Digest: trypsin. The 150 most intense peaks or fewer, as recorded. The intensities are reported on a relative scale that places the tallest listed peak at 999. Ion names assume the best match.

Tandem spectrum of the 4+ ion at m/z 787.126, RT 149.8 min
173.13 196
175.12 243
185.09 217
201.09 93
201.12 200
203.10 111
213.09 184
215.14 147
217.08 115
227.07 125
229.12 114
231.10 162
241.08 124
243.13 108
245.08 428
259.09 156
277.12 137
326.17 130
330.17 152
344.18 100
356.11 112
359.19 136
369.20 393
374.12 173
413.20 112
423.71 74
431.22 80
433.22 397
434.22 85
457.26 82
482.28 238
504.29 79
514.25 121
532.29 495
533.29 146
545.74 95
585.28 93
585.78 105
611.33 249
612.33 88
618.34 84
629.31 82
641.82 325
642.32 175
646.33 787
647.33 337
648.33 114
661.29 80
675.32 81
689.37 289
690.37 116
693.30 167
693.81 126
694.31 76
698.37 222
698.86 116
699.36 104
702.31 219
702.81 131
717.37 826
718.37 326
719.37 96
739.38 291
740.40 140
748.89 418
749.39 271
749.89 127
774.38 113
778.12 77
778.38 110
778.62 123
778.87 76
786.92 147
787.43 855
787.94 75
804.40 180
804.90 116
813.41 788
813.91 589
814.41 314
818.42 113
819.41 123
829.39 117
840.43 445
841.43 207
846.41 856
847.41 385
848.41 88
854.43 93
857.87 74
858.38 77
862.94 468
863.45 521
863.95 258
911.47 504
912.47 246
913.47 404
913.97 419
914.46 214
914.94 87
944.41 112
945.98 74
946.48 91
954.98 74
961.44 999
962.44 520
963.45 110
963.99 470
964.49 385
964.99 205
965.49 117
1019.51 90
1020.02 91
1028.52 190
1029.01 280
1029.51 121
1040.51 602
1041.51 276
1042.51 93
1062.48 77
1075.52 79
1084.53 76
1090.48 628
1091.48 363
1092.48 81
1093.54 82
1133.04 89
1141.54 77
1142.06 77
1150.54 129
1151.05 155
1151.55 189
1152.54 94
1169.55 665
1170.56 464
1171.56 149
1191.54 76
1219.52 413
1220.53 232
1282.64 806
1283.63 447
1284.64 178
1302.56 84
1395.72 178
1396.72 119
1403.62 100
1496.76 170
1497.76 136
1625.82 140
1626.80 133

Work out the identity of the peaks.
175.12 y1, 369.20 y2, 482.28 y3, 611.33 y4, 739.38 y5, 840.43 y6, 911.47 y7, 1040.51 y8, 1169.55 y9, 585.28 y9++, 1282.64 y10, 641.82 y10++, 1395.72 y11, 698.37 y11++, 1496.76 y12, 748.89 y12++, 1625.82 y13, 813.41 y13++, 862.94 y14++, 913.47 y15++, 963.99 y16++, 1028.52 y17++, 1150.54 y19++, 433.22 b3, 532.29 b4, 646.33 b5, 717.37 b6, 359.19 b6++, 846.41 b7, 423.71 b7++, 961.44 b8, 1090.48 b9, 545.74 b9++, 1219.52 b10, 804.40 y13-H2O++, 854.43 y14-NH3++, 954.98 y16-H2O++, 1019.51 y17-H2O++, 1141.54 y19-H2O++, 629.31 b5-NH3, 699.36 b6-H2O, 829.39 b7-NH3, 944.41 b8-NH3, 1302.56 b11-H2O, 1403.62 b12-H2O, 702.31 b12-H2O++, 504.29 a4, 618.34 a5, 689.37 a6, 818.42 a7, 1062.48 a9, 173.13 internal TV-CO, 185.09 internal TT-H2O, 201.09 internal AE, 201.12 internal TV, 203.10 internal TT, 213.09 internal ET-H2O, 215.14 internal TI, 217.08 internal ED-CO, 227.07 internal ED-H2O, 229.12 internal EV, 231.10 internal ET, 241.08 internal EE-H2O, 243.13 internal LE, 245.08 internal ED, 259.09 internal EE, 277.12 internal FE, 326.17 internal ETI-H2O, 330.17 internal TVE, 344.18 internal ETI, 356.11 internal EDE-H2O, 374.12 internal EDE, 431.22 internal ETTV, 457.26 internal ETIL, 434.22 b3 13C, 533.29 b4 13C, 585.78 y9++ 13C, 612.33 y4 13C, 642.32 y10++ 13C, 647.33 b5 13C, 690.37 a6 13C, 698.86 y11++ 13C, 702.81 b12-H2O++ 13C, 718.37 b6 13C, 719.37 b6 13C2, 749.39 y12++ 13C, 749.89 y12++ 13C2, 804.90 y13-H2O++ 13C, 813.91 y13++ 13C, 814.41 y13++ 13C2, 841.43 y6 13C, 847.41 b7 13C, 848.41 b7 13C2, 863.45 y14++ 13C, 863.95 y14++ 13C2, 912.47 y7 13C, 913.97 y15++ 13C, 914.46 y15++ 13C2, 962.44 b8 13C, 964.49 y16++ 13C, 964.99 y16++ 13C2, 965.49 y16++ 13C3, 1020.02 y17-H2O++ 13C, 1029.01 y17++ 13C, 1029.51 y17++ 13C2, 1041.51 y8 13C, 1042.51 y8 13C2, 1091.48 b9 13C, 1092.48 b9 13C2, 1151.05 y19++ 13C, 1151.55 y19++ 13C2, 1170.56 y9 13C, 1171.56 y9 13C2, 1220.53 b10 13C, 1283.63 y10 13C, 1284.64 y10 13C2, 1396.72 y11 13C, 1497.76 y12 13C

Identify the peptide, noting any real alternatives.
{"RFEVNAEDEETTVETILEEATQEIH[Carbamidomethyl]R": "probable"}

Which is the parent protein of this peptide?
Acetyl-CoA carboxylase 2 (ACC2, F4I1L3), residues 1491 to 1516 (other genes whose proteins hold it: 4).

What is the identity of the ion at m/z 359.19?
Identity of m/z 359.19: b6++ - the first 6 residues (RFEVNA), charge 2+.

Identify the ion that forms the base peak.
Ion b8 is the peak at m/z 961.44: the first 8 residues (RFEVNAED), charge 1+.